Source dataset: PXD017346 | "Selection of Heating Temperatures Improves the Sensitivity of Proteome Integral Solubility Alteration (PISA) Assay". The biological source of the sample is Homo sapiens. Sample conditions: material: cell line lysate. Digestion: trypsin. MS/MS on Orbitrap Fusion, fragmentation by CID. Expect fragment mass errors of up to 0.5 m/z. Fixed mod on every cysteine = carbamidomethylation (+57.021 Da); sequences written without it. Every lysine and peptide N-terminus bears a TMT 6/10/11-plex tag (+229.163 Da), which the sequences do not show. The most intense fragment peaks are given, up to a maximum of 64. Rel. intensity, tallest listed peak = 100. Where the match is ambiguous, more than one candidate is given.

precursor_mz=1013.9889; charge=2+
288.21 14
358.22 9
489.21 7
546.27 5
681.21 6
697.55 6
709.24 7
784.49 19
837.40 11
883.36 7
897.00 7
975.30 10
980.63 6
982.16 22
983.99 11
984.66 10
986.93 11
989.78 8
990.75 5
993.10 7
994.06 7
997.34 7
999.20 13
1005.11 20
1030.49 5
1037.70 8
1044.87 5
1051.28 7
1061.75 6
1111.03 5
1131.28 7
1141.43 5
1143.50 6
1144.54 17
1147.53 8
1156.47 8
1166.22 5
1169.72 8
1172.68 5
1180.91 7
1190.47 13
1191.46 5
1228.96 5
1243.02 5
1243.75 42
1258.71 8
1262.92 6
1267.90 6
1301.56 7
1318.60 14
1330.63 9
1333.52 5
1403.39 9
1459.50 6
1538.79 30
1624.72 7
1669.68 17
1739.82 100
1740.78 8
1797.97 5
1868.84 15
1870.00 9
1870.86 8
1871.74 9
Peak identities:
288.21  y2+ +LR
697.55  y5+ +FFD
784.49  y6+ +S
883.36  y7+ +V
1030.49  y8+ +F
1190.47  y9+ +C
1318.60  y10+ +Q
1538.79  y12+ +GY
1669.68  y13+ +M
358.22  b1+ +Q
489.21  b2+ +M
546.27  b3+ +G
709.24  b4+ +Y
837.40  b5+ +Q
997.34  b6+ +C
1144.54  b7+ +F
1243.75  b8+ +V
1330.63  b9+ +S
1624.72  b11+ +FF
1739.82  b12+ +D
1172.68  y9-H2O+
1301.56  y10-NH3+
1005.11  precursor-H2O++
1191.46  y9+ 13C
1740.78  b12+ 13C
Sequence: QMGYQCFVSFFDLR
Estimated confidence: firm, 99%
Molecular formula: C90[13C]4H136N21[15N]O24S2 | Precursor error: -0.6 ppm | Bonds covered: 11 of 13 | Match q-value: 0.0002 | Source protein: Eukaryotic translation initiation factor 3 subunit I (EIF3I, Q13347) | Protein's organism: Homo sapiens | Measured neutral mass: 2025.963 Da